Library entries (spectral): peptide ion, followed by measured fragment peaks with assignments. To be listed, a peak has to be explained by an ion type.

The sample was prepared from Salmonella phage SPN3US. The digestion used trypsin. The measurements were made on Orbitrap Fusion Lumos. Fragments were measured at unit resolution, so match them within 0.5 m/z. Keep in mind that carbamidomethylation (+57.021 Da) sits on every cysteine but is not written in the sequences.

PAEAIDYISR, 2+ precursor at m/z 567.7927
136.2(29) <immonium Y>
141.2(100) <a(2)>
169.1(92) <b(2)>
175.2(20) <y(1)>
244.2(14) <y(2)-H2O>
262.2(11) <y(2)>
270.3(8) <a(3)>
298.2(45) <b(3)>
341.2(7) <a(4)>
369.2(43) <b(4)>
375.3(12) <y(3)>
454.3(8) <a(5)>
482.3(6) <b(5)>
538.3(66) <y(4)>
559.0(18) <parent-H2O 2+>
653.3(59) <y(5)>
766.3(50) <y(6)>
837.4(69) <y(7)>
838.3(8) <y(7) isotope>
948.4(13) <y(8)-H2O>
966.4(97) <y(8)>
967.4(9) <y(8) isotope>
1037.4(86) <y(9)>
1038.4(10) <y(9) isotope>
Confidence: 0.99